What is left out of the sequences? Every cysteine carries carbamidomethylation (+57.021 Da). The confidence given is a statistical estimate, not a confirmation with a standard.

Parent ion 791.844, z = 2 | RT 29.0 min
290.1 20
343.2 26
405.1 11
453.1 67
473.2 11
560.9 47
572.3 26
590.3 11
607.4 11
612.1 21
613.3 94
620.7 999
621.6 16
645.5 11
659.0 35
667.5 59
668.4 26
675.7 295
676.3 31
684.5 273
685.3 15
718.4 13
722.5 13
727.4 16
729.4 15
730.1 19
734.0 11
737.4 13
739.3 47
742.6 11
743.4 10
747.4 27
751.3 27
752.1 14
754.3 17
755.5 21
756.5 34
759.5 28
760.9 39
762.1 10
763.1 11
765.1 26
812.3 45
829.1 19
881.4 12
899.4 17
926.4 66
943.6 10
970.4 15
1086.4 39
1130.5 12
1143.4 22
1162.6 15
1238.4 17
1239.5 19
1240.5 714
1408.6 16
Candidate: TLQPGCNQACYDR [confident]
Mods: only the fixed ones | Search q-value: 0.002 | Termini: one end was not made by the enzyme
Ion assignments:
b3: 343.2
y3: 453.1
y9++: 572.3
y4: 613.3
y10++: 620.7
y11-H2O++: 675.7
y11++: 684.5
y6: 812.3
b8: 899.4
y7: 926.4
b9: 970.4
y8: 1086.4
b10: 1130.5
y9: 1143.4
y10: 1240.5

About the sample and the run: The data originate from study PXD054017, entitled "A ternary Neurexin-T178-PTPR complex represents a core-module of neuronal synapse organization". The study covers Mus musculus and Rattus norvegicus. Sample conditions: material: brain membrane fraction; treatment: affinity purification with anti-NRX1-3; method: Orbitrap Elite, CID top10. Proteolysis was carried out with trypsin. Fragmented using CID. Fragment m/z values are accurate only to about 0.5.